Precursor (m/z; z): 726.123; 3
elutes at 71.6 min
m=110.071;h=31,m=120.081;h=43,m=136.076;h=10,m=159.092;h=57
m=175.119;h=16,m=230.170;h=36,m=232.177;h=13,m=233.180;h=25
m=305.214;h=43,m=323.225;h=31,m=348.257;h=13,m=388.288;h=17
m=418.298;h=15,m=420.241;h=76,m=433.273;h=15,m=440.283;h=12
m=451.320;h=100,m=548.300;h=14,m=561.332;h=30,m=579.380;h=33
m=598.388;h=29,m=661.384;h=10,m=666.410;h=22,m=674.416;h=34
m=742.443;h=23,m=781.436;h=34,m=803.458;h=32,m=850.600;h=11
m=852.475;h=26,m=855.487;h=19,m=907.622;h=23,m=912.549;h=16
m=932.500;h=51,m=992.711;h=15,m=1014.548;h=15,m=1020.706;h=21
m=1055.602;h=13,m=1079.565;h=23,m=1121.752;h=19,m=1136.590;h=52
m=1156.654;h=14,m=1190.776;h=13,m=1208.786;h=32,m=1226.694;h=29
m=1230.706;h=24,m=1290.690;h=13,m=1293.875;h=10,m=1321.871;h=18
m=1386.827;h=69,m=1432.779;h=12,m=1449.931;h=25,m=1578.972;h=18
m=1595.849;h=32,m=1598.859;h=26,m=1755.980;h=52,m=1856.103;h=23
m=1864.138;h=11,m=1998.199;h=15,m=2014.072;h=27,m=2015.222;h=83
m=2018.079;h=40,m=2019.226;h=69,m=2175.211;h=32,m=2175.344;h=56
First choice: [+304.2071]-K[+304.2071]LGITSLQEFK[+304.2071] (prob. 95%)
Chemical formula: C82[13C]21H173N17[15N]6O26; Explained intensity: 25%; Cleavages seen: 9 of 10; Order not fixed by the main ion series: K1-L2
Peak labels:
m=110.071;h=31 = unassigned,m=120.081;h=43 = imm(F),m=136.076;h=10 = unassigned,m=159.092;h=57 = unassigned
m=175.119;h=16 = unassigned,m=230.170;h=36 = unassigned,m=232.177;h=13 = unassigned,m=233.180;h=25 = unassigned
m=305.214;h=43 = intact tag,m=323.225;h=31 = unassigned,m=348.257;h=13 = unassigned,m=388.288;h=17 = unassigned
m=418.298;h=15 = unassigned,m=420.241;h=76 = unassigned,m=433.273;h=15 = unassigned,m=440.283;h=12 = unassigned
m=451.320;h=100 = y1,m=548.300;h=14 = unassigned,m=561.332;h=30 = unassigned,m=579.380;h=33 = unassigned
m=598.388;h=29 = y2,m=661.384;h=10 = unassigned,m=666.410;h=22 = unassigned,m=674.416;h=34 = unassigned
m=742.443;h=23 = unassigned,m=781.436;h=34 = unassigned,m=803.458;h=32 = unassigned,m=850.600;h=11 = b2
m=852.475;h=26 = unassigned,m=855.487;h=19 = y4,m=907.622;h=23 = b3,m=912.549;h=16 = unassigned
m=932.500;h=51 = unassigned,m=992.711;h=15 = a4,m=1014.548;h=15 = unassigned,m=1020.706;h=21 = b4
m=1055.602;h=13 = y6,m=1079.565;h=23 = unassigned,m=1121.752;h=19 = b5,m=1136.590;h=52 = unassigned
m=1156.654;h=14 = y7,m=1190.776;h=13 = b6-H2O,m=1208.786;h=32 = b6,m=1226.694;h=29 = unassigned
m=1230.706;h=24 = unassigned,m=1290.690;h=13 = unassigned,m=1293.875;h=10 = a7,m=1321.871;h=18 = b7
m=1386.827;h=69 = unassigned,m=1432.779;h=12 = unassigned,m=1449.931;h=25 = b8,m=1578.972;h=18 = b9
m=1595.849;h=32 = unassigned,m=1598.859;h=26 = unassigned,m=1755.980;h=52 = unassigned,m=1856.103;h=23 = unassigned
m=1864.138;h=11 = unassigned,m=1998.199;h=15 = unassigned,m=2014.072;h=27 = unassigned,m=2015.222;h=83 = unassigned
m=2018.079;h=40 = unassigned,m=2019.226;h=69 = unassigned,m=2175.211;h=32 = unassigned,m=2175.344;h=56 = unassigned

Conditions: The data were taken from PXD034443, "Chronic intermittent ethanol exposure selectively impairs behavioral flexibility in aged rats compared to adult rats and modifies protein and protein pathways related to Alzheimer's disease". This sample is of Rattus norvegicus origin. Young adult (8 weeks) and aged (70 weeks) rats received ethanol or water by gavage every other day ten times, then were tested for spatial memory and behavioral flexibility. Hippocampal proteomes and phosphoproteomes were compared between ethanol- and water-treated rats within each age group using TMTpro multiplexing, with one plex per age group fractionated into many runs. Sample conditions: material: hippocampus; time: aged (70 weeks old at start); tmt mix: ethanol gavage and water gavage rats; fraction: 22. The digesting enzyme was trypsin. MS/MS acquired on Q Exactive HF.